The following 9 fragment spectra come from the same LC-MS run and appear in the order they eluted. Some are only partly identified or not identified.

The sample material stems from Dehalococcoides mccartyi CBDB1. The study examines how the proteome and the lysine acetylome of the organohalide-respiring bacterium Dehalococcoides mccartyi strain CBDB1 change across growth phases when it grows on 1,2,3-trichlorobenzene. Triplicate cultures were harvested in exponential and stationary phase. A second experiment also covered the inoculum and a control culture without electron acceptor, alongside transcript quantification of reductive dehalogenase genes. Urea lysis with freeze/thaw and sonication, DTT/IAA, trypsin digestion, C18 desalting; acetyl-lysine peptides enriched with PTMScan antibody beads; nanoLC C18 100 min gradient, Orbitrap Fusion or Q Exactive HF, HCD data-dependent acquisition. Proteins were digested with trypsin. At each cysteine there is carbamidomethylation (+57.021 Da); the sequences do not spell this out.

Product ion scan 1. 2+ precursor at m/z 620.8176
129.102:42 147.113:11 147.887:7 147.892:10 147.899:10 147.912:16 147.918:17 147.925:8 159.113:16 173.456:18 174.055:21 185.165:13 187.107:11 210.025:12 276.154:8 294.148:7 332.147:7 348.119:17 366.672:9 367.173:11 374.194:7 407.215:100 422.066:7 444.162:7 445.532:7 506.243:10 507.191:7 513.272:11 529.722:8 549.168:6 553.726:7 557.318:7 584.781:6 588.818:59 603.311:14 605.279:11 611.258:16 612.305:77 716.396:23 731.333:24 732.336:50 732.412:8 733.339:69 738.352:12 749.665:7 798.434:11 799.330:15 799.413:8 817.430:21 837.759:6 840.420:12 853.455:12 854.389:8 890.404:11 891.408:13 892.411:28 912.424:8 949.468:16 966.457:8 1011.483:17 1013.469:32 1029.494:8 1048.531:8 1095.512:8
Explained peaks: y1 +K 147.113, y2 +M(+15.99) 294.148, y7 799.330, y8 +L 912.424, y9 +T 1013.469, y1-H2O 129.102, y9-CH4SO 949.468, y10-CH4SO 1048.531, y10-NH3 1095.512, p-CH4SO 2+ 588.818, p-NH3 2+ 612.305
Peptide matches:
  KVTLSM(+15.99)AEAM(+15.99)K: likely, 80%
  something unlisted: long shot, 20%

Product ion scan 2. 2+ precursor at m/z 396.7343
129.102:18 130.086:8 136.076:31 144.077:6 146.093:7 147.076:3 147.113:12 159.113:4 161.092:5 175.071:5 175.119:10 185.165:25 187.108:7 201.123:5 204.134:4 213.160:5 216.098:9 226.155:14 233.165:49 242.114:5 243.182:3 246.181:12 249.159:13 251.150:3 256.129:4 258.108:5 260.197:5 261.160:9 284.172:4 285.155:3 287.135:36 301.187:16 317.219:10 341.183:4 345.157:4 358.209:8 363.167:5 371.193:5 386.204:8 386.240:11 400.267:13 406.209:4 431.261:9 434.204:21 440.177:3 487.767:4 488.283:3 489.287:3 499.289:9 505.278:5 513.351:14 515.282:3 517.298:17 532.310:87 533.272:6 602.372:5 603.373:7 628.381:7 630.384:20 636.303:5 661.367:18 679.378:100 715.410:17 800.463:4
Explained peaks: y1 +K 147.113, y2 +V 246.181, y3 +A 317.219, y4 +N 431.261, y5 +T 532.310, y6 +F 679.378, b2 +IF 261.160, y1-H2O 129.102, y1-NH3 130.086, y5-NH3 515.282, y6-H2O 661.367, a2 233.165, internal TN 216.098, internal NAV 285.155, internal TNA 287.135, internal FTN-H2O 345.157, internal FTN 363.167, internal TNAV 386.204, internal FTNA 434.204
Peptide matches:
  IFTNAVK: near certain, 98%
PTMs: none
Chemical formula: C37H61N9O10
Precursor mass error: -0.1 ppm
Share of listed intensity explained: 54%
Cleavages seen: 6 of 6
Protein: Phosphoribosylformylglycinamidine synthase subunit PurQ (purQ, Q3Z9H5)
Location: 244-250
Stretches of unproven order: none

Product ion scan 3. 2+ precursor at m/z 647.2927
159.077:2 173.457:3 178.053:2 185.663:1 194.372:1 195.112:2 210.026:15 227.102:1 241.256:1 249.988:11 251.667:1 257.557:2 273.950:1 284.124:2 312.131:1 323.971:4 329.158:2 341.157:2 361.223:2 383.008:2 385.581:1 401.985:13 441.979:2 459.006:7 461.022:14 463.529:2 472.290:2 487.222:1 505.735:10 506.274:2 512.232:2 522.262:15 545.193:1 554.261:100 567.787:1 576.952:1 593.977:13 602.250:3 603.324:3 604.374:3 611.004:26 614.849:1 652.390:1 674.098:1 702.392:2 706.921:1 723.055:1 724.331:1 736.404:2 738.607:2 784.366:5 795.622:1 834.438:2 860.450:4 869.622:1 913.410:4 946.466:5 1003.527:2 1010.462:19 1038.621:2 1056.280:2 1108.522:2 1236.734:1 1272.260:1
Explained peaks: y4 506.274, y6 +YD 784.366, y7 +E 913.410, y8 +P 1010.462, y8 2+ 505.735, y9 2+ +P 554.261, b3 +DAP 284.124, y8-CH4SO 946.466, y9-CH4SO 2+ 522.262, a2 159.077, internal PP 195.112, internal PE 227.102, internal PPEY 487.222, internal PPEYD 602.250
Peptide matches:
  DAPPEYDAM(+15.99)LR: very likely, 85%
  something unlisted: long shot, 15%
PTMs: oxidation on M9
Chemical formula: C55H84N14O20S
Precursor mass error: +0.1 ppm
Share of listed intensity explained: 49%
Cleavages seen: 5 of 10
Protein: Uncharacterized protein (cbdbA864, A0A916KMI4)
Location: 33-43
Stretches of unproven order: D1-A2, Y6-D7, A8-R11

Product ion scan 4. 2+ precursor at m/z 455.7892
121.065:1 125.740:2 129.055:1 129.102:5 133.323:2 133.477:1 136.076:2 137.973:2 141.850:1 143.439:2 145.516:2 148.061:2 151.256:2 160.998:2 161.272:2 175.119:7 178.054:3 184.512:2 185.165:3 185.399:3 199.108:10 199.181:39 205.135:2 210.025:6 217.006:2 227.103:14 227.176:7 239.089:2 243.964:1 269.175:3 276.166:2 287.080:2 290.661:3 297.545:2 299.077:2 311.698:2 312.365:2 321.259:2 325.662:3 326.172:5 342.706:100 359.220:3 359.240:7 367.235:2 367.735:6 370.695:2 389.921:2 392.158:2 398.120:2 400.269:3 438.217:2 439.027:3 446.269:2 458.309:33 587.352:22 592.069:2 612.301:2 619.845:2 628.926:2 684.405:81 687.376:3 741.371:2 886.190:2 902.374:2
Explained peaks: y1 +R 175.119, y3 +LA 359.240, y4 +V 458.309, y5 +E 587.352, y6 +P 684.405, y6 2+ 342.706, b2 +LI 227.176, a2 199.181, internal PE-CO 199.108, internal PE 227.103, internal PEV 326.172
Peptide matches:
  LIPEVLAR: very likely, 85%
  something unlisted: long shot, 15%
PTMs: none
Chemical formula: C42H75N11O11
Precursor mass error: -1.0 ppm
Share of listed intensity explained: 72%
Cleavages seen: 5 of 7
Protein: Type II secretion system protein GspE (gspE, A0A916KN17)
Location: 295-302
Stretches of unproven order: L6-A7

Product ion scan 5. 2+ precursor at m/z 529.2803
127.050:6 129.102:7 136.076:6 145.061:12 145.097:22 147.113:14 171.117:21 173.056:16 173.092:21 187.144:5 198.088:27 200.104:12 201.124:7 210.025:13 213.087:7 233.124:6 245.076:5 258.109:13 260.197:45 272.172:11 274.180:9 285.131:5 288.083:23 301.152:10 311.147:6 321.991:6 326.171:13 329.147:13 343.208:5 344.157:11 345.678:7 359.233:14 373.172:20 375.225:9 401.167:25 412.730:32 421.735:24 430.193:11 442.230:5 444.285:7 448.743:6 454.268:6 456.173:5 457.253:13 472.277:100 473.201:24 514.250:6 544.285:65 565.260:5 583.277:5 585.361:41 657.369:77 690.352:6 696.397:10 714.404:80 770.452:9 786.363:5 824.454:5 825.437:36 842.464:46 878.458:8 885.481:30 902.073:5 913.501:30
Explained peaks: none
Peptide matches: none found

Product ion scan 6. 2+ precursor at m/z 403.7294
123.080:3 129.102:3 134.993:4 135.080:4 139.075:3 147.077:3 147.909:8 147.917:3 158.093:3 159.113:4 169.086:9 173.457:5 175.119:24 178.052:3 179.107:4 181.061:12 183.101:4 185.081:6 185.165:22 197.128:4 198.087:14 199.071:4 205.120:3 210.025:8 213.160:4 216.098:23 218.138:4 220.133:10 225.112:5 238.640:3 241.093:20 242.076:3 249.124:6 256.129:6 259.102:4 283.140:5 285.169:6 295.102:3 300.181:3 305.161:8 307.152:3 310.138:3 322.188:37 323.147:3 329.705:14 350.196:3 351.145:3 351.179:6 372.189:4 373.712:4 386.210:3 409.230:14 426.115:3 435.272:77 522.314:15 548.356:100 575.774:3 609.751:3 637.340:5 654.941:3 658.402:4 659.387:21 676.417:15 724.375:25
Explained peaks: none
Peptide matches: no confident match

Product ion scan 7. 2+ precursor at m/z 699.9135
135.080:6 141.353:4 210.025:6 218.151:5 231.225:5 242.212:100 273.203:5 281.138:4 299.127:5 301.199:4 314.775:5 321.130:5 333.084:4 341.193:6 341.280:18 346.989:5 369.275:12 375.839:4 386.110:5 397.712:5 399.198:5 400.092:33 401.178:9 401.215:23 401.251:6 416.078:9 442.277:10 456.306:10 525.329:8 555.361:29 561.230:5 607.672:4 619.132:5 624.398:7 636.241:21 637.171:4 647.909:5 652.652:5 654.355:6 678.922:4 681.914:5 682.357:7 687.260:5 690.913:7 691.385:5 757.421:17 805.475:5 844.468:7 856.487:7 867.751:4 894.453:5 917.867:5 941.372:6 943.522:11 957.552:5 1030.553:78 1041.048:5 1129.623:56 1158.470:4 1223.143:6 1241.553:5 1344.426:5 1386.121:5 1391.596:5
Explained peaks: none
Peptide matches: not identified

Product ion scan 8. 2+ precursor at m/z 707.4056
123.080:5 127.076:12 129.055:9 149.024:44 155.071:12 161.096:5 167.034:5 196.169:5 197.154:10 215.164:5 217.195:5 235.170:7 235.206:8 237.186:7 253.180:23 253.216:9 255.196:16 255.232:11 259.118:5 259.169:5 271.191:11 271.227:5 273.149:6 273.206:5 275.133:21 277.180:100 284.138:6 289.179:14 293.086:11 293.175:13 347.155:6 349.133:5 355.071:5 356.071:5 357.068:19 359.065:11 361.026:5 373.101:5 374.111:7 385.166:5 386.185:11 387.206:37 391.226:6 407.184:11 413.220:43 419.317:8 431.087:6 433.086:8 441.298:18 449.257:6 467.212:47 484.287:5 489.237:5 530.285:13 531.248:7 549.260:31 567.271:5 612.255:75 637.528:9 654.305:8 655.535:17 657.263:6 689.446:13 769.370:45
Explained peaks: none
Peptide matches: unidentified

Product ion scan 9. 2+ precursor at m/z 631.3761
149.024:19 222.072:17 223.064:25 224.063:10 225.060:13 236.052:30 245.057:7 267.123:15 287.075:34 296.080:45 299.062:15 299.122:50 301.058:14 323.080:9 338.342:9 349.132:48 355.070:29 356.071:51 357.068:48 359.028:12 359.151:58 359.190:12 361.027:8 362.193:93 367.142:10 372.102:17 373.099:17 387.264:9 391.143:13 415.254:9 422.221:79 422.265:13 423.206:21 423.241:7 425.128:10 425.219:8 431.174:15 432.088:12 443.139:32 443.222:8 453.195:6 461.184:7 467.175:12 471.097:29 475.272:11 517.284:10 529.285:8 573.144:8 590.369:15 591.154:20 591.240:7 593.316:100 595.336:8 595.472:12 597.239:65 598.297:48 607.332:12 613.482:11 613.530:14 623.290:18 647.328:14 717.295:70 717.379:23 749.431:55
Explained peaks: none
Peptide matches: unidentified